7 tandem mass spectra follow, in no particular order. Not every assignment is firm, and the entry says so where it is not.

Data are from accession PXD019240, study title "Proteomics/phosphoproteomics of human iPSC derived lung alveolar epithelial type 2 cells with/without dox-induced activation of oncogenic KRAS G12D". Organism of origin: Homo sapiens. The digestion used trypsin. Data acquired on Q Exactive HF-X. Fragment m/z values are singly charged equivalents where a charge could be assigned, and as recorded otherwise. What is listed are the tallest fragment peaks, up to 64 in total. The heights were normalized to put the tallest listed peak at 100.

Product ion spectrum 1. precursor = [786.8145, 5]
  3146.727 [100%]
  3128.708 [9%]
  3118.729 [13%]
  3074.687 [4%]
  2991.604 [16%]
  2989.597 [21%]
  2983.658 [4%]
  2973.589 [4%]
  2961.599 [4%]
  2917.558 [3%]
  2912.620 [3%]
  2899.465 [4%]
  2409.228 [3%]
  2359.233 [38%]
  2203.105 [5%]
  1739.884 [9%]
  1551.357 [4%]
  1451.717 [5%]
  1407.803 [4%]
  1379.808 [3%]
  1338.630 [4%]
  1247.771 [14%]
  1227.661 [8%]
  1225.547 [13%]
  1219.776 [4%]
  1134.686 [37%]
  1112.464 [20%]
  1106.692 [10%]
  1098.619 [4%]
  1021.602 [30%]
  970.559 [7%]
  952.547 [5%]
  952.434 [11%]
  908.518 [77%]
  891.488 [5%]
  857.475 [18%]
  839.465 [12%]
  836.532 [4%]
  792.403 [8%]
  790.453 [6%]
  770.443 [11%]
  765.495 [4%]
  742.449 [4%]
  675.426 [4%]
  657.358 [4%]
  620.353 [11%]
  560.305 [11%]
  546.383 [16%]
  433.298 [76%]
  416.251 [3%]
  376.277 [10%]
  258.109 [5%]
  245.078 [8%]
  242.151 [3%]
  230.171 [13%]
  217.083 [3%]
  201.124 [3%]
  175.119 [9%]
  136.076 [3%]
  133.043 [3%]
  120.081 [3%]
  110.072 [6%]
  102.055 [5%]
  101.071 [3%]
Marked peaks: {"376.277": "y1 +K[TMT6plex]", "433.298": "y2 +G", "546.383": "y3 +L", "675.426": "y4 +E", "790.453": "y5 +D", "416.251": "b1 +[TMT6plex]-W", "560.305": "b3 +SG", "657.358": "b4 +P", "770.443": "b5 +L", "857.475": "b6 +S", "970.559": "b7 +L", "1098.619": "b8 +Q", "1227.661": "b9 +E", "2899.465": "b24", "839.465": "b6-H2O", "952.547": "b7-H2O", "742.449": "a5", "242.151": "internal-AAV", "101.071": "Q immonium", "102.055": "E immonium", "110.072": "H immonium", "136.076": "Y immonium", "230.171": "tag ion"}
ID: [TMT6plex]-WSGPLSLQEVDEQPQHPLHVTYAGAAVDELGK[TMT6plex]
Confidence in the match: 90%
Not ruled out: nothing close

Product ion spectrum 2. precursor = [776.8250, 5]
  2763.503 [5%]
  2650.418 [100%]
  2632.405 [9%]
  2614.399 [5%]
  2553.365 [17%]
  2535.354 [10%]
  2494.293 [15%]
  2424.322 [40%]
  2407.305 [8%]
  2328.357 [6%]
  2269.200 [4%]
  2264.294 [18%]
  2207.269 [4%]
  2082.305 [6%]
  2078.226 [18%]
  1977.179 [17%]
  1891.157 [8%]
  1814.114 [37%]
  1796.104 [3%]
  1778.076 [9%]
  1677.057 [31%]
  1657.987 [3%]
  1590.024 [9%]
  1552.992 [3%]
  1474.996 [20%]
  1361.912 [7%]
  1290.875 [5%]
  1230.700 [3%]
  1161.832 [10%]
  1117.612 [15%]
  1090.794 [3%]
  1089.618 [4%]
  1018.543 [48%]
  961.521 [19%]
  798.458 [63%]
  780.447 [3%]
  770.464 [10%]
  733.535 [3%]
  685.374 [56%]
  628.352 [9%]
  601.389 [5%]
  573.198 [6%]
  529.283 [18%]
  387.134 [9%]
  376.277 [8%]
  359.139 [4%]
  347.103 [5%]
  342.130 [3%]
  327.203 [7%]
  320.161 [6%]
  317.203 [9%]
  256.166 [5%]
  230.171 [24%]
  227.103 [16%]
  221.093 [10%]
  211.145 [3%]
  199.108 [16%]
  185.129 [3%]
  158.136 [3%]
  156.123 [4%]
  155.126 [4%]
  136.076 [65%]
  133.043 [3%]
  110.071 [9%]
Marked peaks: {"376.277": "y1 +K[TMT6plex]", "733.535": "y2 +K[TMT6plex]", "1090.794": "y3 +K[TMT6plex]", "1161.832": "y4 +A", "1290.875": "y5 +E", "1361.912": "y6 +A", "1474.996": "y7 +L", "1590.024": "y8 +D", "1677.057": "y9 +S", "1814.114": "y10 +H", "1977.179": "y11 +Y", "2078.226": "y12 +T", "2207.269": "y13 +E", "2264.294": "y14 +G", "2424.322": "y15 +C[Carbamidomethyl]", "2553.365": "y16 +E", "2650.418": "y17 +P", "2763.503": "y18 +I", "317.203": "b1 +[TMT6plex]-S", "529.283": "b3 +PD", "628.352": "b4 +V", "685.374": "b5 +G", "798.458": "b6 +L", "961.521": "b7 +Y", "1018.543": "b8 +G", "1117.612": "b9 +V", "1230.700": "b10 +I", "1796.104": "y10-H2O", "2407.305": "y15-NH3", "2535.354": "y16-H2O", "2632.405": "y17-H2O", "780.447": "b6-H2O", "770.464": "a6", "1089.618": "a9", "185.129": "internal-LA", "199.108": "internal-PE-CO", "211.145": "internal-IP", "221.093": "internal-YG", "227.103": "internal-PE", "320.161": "internal-YGV", "347.103": "internal-EC[Carbamidomethyl]G", "387.134": "internal-PEC[Carbamidomethyl]", "573.198": "internal-PEC[Carbamidomethyl]GE", "110.071": "H immonium", "133.043": "C(cam) immonium", "136.076": "Y immonium", "230.171": "tag ion"}
ID: [TMT6plex]-SPDVGLYGVIPEC[Carbamidomethyl]GETYHSDLAEAK[TMT6plex]K[TMT6plex]K[TMT6plex]
Confidence in the match: 99%
Not ruled out: nothing close

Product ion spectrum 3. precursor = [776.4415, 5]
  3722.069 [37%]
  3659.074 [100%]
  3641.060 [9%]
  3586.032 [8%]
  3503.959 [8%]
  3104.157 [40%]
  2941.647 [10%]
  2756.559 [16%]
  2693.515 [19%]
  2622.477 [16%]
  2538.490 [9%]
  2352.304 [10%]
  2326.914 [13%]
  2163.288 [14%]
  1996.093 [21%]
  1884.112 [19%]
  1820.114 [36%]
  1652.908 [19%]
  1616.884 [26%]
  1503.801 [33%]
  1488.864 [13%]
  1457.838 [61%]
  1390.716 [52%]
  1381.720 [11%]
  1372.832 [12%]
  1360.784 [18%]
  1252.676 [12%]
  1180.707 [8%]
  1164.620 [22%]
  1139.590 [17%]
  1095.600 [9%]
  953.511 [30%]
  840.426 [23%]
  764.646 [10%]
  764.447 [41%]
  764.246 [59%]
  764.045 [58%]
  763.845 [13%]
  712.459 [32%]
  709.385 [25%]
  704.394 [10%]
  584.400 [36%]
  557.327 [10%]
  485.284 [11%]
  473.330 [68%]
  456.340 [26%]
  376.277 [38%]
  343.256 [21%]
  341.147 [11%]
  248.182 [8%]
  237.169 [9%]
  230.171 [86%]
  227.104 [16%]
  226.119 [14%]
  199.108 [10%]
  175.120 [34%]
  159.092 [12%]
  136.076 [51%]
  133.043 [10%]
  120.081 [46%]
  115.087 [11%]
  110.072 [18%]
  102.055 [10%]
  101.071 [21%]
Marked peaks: {"175.120": "y1 +R", "1360.784": "y9", "1457.838": "y10 +P", "2538.490": "y20", "2756.559": "y22 +SM", "2941.647": "y24 +NA", "343.256": "b1 +[TMT6plex]-L", "456.340": "b2 +I", "584.400": "b3 +Q", "712.459": "b4 +Q", "101.071": "Q immonium", "102.055": "E immonium", "120.081": "F immonium", "230.171": "tag ion"}
ID: [TMT6plex]-LIQQPQNASMFVNRPALGILPPENFVEK[TMT6plex]LR
Confidence in the match: 90%
Not ruled out: nothing close

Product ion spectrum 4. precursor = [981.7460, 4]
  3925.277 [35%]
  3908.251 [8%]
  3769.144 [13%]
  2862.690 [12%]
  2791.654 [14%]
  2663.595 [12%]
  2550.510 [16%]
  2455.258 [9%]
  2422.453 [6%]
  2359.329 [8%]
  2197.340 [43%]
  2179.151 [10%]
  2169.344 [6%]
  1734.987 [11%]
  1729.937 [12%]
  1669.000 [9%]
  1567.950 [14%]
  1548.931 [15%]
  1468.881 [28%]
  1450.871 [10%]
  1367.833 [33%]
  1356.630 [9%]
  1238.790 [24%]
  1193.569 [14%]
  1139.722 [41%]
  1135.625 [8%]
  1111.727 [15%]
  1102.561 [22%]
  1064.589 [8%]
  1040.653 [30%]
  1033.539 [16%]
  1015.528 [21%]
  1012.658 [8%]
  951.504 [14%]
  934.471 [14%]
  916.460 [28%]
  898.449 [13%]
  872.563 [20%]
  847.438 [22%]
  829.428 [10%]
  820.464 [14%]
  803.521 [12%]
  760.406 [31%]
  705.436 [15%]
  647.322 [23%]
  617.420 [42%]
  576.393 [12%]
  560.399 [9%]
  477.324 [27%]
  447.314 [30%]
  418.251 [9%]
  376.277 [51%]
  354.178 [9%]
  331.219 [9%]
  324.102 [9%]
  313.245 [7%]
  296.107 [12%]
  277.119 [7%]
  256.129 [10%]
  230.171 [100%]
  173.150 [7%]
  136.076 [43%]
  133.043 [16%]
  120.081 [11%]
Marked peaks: {"376.277": "y1 +K[TMT6plex]", "447.314": "y2 +A", "560.399": "y3 +L", "617.420": "y4 +G", "803.521": "y6 +SV", "1548.931": "y10", "1734.987": "y12 +GE", "2179.151": "y16", "2455.258": "y18 +FE", "647.322": "b4", "760.406": "b5 +L", "847.438": "b6 +S", "934.471": "b7 +S", "1033.539": "b8 +V", "1193.569": "b9 +C[Carbamidomethyl]", "1356.630": "b10 +Y", "829.428": "b6-H2O", "916.460": "b7-H2O", "1015.528": "b8-H2O", "418.251": "a2", "120.081": "F immonium", "133.043": "C(cam) immonium", "136.076": "Y immonium", "230.171": "tag ion"}
ID: [TMT6plex]-SESNLSSVC[Carbamidomethyl]YIFESNNEGEK[TMT6plex]IC[Carbamidomethyl]DSVGLAK[TMT6plex]
Confidence in the match: 99%
Not ruled out: nothing close

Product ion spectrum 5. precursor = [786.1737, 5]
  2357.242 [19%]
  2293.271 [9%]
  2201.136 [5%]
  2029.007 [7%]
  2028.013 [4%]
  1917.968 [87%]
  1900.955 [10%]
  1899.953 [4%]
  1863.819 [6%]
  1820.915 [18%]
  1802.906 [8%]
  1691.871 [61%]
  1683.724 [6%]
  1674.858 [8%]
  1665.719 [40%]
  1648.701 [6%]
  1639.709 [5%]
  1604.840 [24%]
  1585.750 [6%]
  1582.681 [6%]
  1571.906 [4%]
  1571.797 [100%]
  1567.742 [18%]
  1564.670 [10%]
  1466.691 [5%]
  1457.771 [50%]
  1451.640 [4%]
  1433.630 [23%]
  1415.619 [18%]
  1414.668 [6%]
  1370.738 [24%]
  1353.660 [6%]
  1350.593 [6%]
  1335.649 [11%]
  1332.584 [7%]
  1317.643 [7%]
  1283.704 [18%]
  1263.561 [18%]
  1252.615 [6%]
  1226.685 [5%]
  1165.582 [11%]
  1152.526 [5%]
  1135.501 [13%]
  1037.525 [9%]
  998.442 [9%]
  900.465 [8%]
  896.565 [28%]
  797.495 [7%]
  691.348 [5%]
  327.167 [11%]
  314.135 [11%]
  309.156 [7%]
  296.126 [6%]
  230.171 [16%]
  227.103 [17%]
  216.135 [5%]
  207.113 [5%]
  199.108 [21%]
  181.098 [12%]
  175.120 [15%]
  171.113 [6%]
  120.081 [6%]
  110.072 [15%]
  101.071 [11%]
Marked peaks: {"175.120": "y1 +R", "797.495": "y4 +HQK[TMT6plex]", "896.565": "y5 +V", "1226.685": "y8 +SQD", "1283.704": "y9 +G", "1370.738": "y10 +S", "1457.771": "y11 +S", "1604.840": "y12 +F", "1691.871": "y13 +S", "1820.915": "y14 +E", "1917.968": "y15 +P", "998.442": "b7", "1135.501": "b8 +H", "1263.561": "b9 +Q", "1350.593": "b10 +S", "1451.640": "b11 +T", "1582.681": "b12 +M", "1683.724": "b13 +T", "1674.858": "y13-NH3", "1802.906": "y14-H2O", "1899.953": "y15-H2O", "1900.955": "y15-NH3", "2028.013": "y16-H2O", "2029.007": "y16-NH3", "900.465": "b7-H3PO4", "1037.525": "b8-H3PO4", "1165.582": "b9-H3PO4", "1252.615": "b10-H3PO4", "1332.584": "b10-H2O", "1353.660": "b11-H3PO4", "1433.630": "b11-H2O", "1564.670": "b12-H2O", "1585.750": "b13-H3PO4", "1665.719": "b13-H2O", "1863.819": "b15-H2O", "171.113": "internal-TP-CO", "181.098": "internal-TP-H2O", "199.108": "internal-TP", "227.103": "internal-PE", "296.126": "internal-PES-H2O", "309.156": "internal-PTQ-H2O", "314.135": "internal-PES", "327.167": "internal-PTQ", "101.071": "Q immonium", "110.072": "H immonium", "120.081": "F immonium", "230.171": "tag ion"}
ID: [TMT6plex]-T[Phospho]NSDSALHQSTMTPTQPESFSSGSQDVHQK[TMT6plex]R
Confidence in the match: 65%
Not ruled out: [TMT6plex]-TNS[Phospho]DSALHQSTMTPTQPESFSSGSQDVHQK[TMT6plex]R, 20%; [TMT6plex]-TNSDS[Phospho]ALHQSTMTPTQPESFSSGSQDVHQK[TMT6plex]R, 10%
The peaks do not settle the modification site.

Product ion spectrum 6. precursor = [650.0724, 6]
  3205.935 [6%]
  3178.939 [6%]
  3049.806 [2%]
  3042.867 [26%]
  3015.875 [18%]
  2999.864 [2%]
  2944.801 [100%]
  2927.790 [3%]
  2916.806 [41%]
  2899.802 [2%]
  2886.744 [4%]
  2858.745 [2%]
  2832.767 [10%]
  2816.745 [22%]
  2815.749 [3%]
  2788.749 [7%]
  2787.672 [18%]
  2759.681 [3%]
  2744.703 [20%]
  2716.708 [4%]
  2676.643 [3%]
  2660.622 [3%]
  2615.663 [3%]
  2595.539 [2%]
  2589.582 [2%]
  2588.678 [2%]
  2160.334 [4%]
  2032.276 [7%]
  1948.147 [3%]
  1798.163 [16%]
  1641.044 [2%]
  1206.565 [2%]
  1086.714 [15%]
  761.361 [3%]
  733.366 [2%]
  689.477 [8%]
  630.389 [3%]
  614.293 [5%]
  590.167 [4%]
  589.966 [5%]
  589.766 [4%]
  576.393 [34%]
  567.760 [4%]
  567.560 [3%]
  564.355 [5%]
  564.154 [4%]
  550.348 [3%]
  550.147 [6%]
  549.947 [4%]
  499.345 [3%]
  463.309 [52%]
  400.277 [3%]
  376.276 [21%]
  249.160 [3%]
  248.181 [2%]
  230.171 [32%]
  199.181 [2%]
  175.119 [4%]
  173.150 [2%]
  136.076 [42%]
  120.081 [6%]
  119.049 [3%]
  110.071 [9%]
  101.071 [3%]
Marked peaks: {"376.276": "y1 +K[TMT6plex]", "463.309": "y2 +S", "576.393": "y3 +L", "689.477": "y4 +I", "400.277": "b2 +[TMT6plex]-GL", "499.345": "b3 +V", "630.389": "b4 +M", "1086.714": "b6 +VK[TMT6plex]", "1798.163": "b11", "2032.276": "b13 +PH", "2160.334": "b14 +Q", "2816.745": "b18", "2944.801": "b19 +Q", "2927.790": "b19-NH3", "2788.749": "a18", "2916.806": "a19", "101.071": "Q immonium", "110.071": "H immonium", "136.076": "Y immonium", "230.171": "tag ion"}
ID: [TMT6plex]-GLVMVK[TMT6plex]PGSIK[TMT6plex]PHQK[TMT6plex]VEAQVYILSK[TMT6plex]
Confidence in the match: 99%
Not ruled out: nothing close

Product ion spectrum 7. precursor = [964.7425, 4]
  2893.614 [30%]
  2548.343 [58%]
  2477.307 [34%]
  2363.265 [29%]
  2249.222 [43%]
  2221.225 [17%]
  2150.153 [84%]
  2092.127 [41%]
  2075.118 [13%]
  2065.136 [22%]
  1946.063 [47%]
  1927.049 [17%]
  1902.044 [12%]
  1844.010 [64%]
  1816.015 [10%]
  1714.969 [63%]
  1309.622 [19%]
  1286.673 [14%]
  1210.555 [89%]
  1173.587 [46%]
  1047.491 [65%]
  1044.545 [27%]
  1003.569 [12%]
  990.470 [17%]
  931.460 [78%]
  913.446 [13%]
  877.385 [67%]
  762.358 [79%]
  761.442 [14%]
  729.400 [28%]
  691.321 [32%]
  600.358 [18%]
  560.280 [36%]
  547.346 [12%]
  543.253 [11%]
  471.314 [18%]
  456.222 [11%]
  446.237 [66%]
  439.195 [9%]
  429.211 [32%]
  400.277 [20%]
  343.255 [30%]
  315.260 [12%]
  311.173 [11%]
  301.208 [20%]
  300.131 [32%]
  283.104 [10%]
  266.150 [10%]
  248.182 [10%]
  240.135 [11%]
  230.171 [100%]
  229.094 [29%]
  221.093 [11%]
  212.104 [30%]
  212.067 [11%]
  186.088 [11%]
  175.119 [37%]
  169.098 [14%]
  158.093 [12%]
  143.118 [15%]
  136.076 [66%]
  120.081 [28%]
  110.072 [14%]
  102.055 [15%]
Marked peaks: {"175.119": "y1 +R", "446.237": "y4 +PSS", "560.280": "y5 +N", "691.321": "y6 +M", "762.358": "y7 +A", "877.385": "y8 +D", "439.195": "y8++", "990.470": "y9 +I", "1047.491": "y10 +G", "1210.555": "y11 +Y", "1309.622": "y12 +V", "343.255": "b1 +[TMT6plex]-L", "471.314": "b2 +Q", "600.358": "b3 +E", "729.400": "b4 +E", "931.460": "b6 +SD", "1044.545": "b7 +L", "1173.587": "b8 +E", "1286.673": "b9 +L", "1714.969": "b11 +AK[TMT6plex]", "1844.010": "b12 +E", "2092.127": "b14 +TF", "158.093": "y1-NH3", "429.211": "y4-NH3", "543.253": "y5-NH3", "913.446": "b6-H2O", "1927.049": "b13-H2O", "2075.118": "b14-NH3", "315.260": "a1", "1816.015": "a12", "186.088": "internal-NA", "212.104": "internal-NP", "221.093": "internal-YG", "229.094": "internal-NN", "300.131": "internal-NNA", "102.055": "E immonium", "120.081": "F immonium", "136.076": "Y immonium", "230.171": "tag ion"}
ID: [TMT6plex]-LQEESDLELAK[TMT6plex]ETFGVNNAVYGIDAMNPSSR
Confidence in the match: 99%
Not ruled out: nothing close